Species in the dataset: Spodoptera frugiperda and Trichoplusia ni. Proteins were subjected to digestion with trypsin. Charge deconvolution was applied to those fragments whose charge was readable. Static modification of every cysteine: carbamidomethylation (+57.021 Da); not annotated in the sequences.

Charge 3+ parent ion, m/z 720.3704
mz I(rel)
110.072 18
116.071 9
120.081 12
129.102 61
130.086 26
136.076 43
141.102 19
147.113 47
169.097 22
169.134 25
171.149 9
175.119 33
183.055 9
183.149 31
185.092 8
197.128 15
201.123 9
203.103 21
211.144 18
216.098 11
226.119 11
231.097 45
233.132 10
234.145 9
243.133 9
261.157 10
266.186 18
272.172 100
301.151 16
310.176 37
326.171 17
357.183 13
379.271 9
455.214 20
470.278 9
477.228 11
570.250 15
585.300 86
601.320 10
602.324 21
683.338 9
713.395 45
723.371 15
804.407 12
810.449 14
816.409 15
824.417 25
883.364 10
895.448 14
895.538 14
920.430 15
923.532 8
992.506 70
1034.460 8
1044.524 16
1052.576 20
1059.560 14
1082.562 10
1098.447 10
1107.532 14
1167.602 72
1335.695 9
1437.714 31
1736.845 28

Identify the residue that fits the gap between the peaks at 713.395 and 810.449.
The match is proline (P): gap 97.054, residue mass 97.053.

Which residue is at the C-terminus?
Lysine, symbol K.

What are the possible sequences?
RAELDKPLEDPATGNEIYK [0.99]

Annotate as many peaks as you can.
147.11: y1, 310.18: y2, 723.37: y6, 824.42: y7, 895.45: y8, 992.51: y9, 1107.53: y10, 470.28: b4, 585.30: b5, 713.40: b6, 810.45: b7, 923.53: b8, 1052.58: b9, 1167.60: b10, 1335.70: b12, 804.41: b15²⁺, 1736.85: b16, 129.10: y1-H2O, 130.09: y1-NH3, 895.54: a8, 141.10: int. PA-CO, 169.10: int. PA, 183.15: int. PL-CO, 211.14: int. PL, 243.13: int. EL, 455.21: int. PLED, 570.25: int. PATGNE, 136.08: imm Y

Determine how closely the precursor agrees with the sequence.
The calculated m/z is 720.3708, so the error is -0.6 ppm.

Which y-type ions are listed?
y1, y2, y6, y7, y8, y9 and y10.